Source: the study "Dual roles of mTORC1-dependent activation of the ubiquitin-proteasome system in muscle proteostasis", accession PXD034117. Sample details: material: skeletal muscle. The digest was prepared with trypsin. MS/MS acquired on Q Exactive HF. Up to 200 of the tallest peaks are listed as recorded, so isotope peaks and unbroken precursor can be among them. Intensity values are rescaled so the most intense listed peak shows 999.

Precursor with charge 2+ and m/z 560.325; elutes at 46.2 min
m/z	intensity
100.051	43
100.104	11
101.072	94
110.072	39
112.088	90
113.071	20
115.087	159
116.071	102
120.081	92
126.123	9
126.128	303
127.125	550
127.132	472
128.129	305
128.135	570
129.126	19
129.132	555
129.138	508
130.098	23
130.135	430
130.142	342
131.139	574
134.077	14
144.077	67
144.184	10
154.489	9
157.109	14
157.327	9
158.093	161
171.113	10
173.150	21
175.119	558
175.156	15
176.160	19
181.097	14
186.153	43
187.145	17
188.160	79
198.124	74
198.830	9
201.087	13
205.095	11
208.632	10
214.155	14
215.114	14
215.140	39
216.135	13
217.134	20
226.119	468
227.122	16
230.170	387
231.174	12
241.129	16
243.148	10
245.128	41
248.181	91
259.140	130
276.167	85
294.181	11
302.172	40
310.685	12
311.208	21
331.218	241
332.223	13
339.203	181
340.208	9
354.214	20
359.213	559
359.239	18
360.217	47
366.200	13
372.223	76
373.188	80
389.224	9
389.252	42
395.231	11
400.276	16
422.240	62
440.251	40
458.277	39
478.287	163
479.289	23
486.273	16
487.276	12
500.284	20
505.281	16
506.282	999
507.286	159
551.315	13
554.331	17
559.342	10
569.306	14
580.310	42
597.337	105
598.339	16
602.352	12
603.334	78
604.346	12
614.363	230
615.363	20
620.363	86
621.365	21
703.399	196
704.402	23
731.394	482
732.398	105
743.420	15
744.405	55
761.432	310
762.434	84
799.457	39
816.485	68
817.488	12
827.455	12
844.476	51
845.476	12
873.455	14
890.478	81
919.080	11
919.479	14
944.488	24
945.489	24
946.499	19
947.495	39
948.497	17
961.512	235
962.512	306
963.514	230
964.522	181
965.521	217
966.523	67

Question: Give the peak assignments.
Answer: 506.282 [b2]; 131.139 [tag reporter]; 128.135 [tag reporter]; 359.213 [b1]; 175.119 [y1]; 129.132 [tag reporter]; 127.125 [tag reporter]; 129.138 [tag reporter]; 731.394 [b4]; 127.132 [tag reporter]; 226.119 [internal-PQ]; 130.135 [tag reporter]; 230.170 [whole tag]; 130.142 [tag reporter]; 761.432 [y6]; 128.129 [tag reporter]; 126.128 [tag reporter]; 331.218 [a1]; 614.363 [y5]; 703.399 [a4]; 339.203 [internal-PQL]; 478.287 [a2]; 158.093 [y1-NH3]; 507.286 [b2 13C]; 259.140 [y2-NH3]; 732.398 [b4 13C]; 597.337 [y5-NH3]; 101.072 [imm(Q)]; 120.081 [imm(F)]; 112.088 [imm(R-NH3)]; 276.167 [y2]; 762.434 [y6 13C]; 373.188 [internal-FPQ]; 603.334 [b3]; 372.223 [y3-NH3]; 198.124 [internal-PQ-CO]; 816.485 [a5]; 744.405 [y6-NH3]; 844.476 [b5]; 360.217 [b1 13C]; 389.252 [y3]; 245.128 [internal-FP]; 440.251 [internal-PQLT]; 215.140 [internal-LT]; 479.289 [a2 13C]; 704.402 [a4 13C]; 217.134 [internal-FP-CO]; 615.363 [y5 13C]; 500.284 [y4-NH3]; 129.126 [tag reporter]; 187.145 [internal-LT-CO]; 486.273 [internal-FPQL]; 227.122 [internal-PQ 13C]; 598.339 [y5-NH3 13C]; 743.420 [y6-H2O]; 157.109 [y1-H2O]; 551.315 [parent-H2O++]; 332.223 [a1 13C]; 827.455 [b5-NH3]; 231.174 [whole tag 13C]; 817.488 [a5 13C]; 845.476 [b5 13C]; 126.123 [tag reporter]; 340.208 [internal-PQL 13C]

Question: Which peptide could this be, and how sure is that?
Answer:
1) (+229.16)-EFPQLTR (prob. 99%)

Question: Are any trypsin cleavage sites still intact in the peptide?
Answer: None.

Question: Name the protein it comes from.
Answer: NADH dehydrogenase [ubiquinone] 1 beta subcomplex subunit 2, mitochondrial (Ndufb2, Q9CPU2), residues 46 to 52.

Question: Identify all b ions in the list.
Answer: b1, b2, b3, b4 and b5.

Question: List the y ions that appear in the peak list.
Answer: y1, y2, y3, y5 and y6.